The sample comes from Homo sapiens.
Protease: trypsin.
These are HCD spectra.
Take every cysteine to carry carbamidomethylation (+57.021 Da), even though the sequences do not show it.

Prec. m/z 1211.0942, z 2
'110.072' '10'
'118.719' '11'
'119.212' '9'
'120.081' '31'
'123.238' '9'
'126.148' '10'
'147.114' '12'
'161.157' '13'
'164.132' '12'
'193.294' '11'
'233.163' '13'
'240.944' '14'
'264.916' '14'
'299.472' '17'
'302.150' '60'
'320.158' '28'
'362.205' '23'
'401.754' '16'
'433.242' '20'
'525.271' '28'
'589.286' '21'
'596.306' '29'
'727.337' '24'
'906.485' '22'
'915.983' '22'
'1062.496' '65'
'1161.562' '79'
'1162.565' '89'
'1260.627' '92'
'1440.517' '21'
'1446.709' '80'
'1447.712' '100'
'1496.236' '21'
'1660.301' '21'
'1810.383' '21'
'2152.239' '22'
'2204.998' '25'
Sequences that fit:
* ATFIADNELWVVTSFMAYGSAK	99%
Molecular formula: C112H165N25O33S
Monoisotopic mass: 2420.1722 Da
Precursor error: +0.7 ppm
Organism: Homo sapiens
Neutral mass: 2420.174 Da
Peaks accounted for: {"147.11": "y1", "362.21": "y4", "525.27": "y5", "596.31": "y6", "727.34": "y7", "1062.50": "y10", "1446.71": "y13", "320.16": "b3", "433.24": "b4", "1161.56": "b10", "1260.63": "b11", "302.15": "b3-H2O", "120.08": "immonium F", "1162.57": "b10 M+1", "1447.71": "y13 M+1"}